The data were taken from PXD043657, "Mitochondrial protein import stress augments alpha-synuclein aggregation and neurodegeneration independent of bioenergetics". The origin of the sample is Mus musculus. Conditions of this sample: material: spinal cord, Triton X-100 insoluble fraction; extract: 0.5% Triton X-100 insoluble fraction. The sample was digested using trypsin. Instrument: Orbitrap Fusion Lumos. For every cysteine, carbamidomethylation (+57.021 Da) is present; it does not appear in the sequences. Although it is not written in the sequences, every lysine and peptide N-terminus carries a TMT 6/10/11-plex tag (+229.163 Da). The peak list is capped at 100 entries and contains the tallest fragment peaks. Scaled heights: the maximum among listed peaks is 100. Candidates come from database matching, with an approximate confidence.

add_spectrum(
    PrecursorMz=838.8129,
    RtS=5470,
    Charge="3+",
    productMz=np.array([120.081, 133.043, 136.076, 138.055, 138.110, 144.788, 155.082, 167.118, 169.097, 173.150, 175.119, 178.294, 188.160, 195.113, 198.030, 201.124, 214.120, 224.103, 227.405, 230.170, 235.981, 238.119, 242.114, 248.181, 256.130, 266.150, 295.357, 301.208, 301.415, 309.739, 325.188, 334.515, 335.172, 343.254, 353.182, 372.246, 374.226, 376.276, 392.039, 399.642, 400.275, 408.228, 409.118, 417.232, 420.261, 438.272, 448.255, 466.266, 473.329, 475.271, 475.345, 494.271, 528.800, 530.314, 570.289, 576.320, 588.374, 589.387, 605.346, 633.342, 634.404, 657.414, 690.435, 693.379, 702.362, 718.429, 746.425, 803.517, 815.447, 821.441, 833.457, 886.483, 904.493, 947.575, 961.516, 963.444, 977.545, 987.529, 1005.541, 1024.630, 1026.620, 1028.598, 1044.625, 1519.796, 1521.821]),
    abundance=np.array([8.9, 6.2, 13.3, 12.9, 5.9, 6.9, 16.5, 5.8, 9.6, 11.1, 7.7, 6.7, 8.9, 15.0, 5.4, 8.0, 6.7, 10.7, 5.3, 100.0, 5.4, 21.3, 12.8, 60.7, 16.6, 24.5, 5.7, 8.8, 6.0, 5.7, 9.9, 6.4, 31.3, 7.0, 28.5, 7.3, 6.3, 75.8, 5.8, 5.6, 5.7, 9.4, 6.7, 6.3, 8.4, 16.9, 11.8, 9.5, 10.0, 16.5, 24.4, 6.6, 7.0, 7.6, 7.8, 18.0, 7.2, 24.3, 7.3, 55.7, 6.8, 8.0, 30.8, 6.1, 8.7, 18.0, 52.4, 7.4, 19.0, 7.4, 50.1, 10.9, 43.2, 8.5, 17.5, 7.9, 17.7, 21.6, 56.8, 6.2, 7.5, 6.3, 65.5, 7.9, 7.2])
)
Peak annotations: int. PG = 155.082; int. PP-CO = 167.118; int. PA = 169.097; int. PP = 195.113; int. LS = 201.124; int. NV = 214.120; int. PGS-H2O = 224.103; whole tag = 230.170; int. PAS-H2O = 238.119; int. PGS = 242.114; int. PAS = 256.130; int. PPA = 266.150; int. PPAS = 353.182; b2 = 374.226; y1 = 376.276; int. PPASL = 466.266; b3 = 475.271; y2 = 475.345; int. PGSLTN = 570.289; b4 = 576.320; y3 = 589.387; a5 = 605.346; b5 = 633.342; y4 = 690.435; a6 = 718.429; b6 = 746.425; y5 = 803.517; b7-H2O = 815.447; b7 = 833.457; b8-H2O = 886.483; b8 = 904.493; y7 = 947.575; a9 = 977.545; b9-H2O = 987.529; b9 = 1005.541; y8-H2O = 1026.620; y8 = 1044.625
ID: GSTTGLSATPPASLPGSLTNVK (confidence 99%)
Formula: C104[13C]8H190N26[15N]2O36
Precursor mass error: +2.5 ppm
Share of listed intensity explained: 67%
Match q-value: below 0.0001
Protein: Serine/threonine-protein kinase B-raf (Braf, P28028)
Position in protein: 376-397